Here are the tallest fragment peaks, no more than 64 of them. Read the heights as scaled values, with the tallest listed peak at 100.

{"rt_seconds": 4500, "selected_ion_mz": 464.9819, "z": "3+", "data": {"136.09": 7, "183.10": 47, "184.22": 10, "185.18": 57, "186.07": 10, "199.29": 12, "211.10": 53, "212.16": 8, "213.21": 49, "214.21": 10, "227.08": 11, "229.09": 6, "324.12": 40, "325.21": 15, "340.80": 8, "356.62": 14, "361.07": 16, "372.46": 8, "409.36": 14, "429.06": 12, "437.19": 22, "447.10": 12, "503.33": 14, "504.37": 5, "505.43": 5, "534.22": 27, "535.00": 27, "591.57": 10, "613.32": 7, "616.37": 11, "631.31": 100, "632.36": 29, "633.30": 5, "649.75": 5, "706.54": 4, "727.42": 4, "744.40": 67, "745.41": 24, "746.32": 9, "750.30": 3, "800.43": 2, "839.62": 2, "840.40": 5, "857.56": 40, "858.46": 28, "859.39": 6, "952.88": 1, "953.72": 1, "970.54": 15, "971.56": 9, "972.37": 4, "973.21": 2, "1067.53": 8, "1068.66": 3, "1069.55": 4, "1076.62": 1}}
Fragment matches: y4 503.33 | y6 +GA 631.31 | y6+++ 211.10 | y7 +I 744.40 | y8 +L 857.56 | y8++ 429.06 | y9 +L 970.54 | y9+++ 324.12 | y10 +P 1067.53 | y10++ 534.22 | y10+++ 356.62 | b2 +VL 213.21 | y6-H2O 613.32 | y7-NH3 727.42 | a2 185.18 | y4 M+1 504.37 | y6 M+1 632.36 | y7 M+1 745.41 | y8 M+1 858.46 | y9 M+1 971.56 | y10 M+1 1068.66
Peptide: VLLPLLIGASRLK (prob. 99%)
Monoisotopic mass: 1391.9228 Da
Error: +0.8 ppm
Share of listed intensity explained: 65%
Backbone bonds with an ion: 7 of 12
Residues the ladder does not order: V1-L2, G8-A9, S10-K13

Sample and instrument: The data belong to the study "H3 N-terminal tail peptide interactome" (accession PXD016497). Taxon: Xenopus laevis. Recorded for this sample: material: egg extract; extract: biotinylated H3.3 N-terminal tail peptide pull-down, streptavidin beads. Digestion enzyme: trypsin. The measurements used Orbitrap Fusion as the mass spectrometer and HCD for fragmentation. Fragment masses are of low resolution, good to about 0.5 m/z.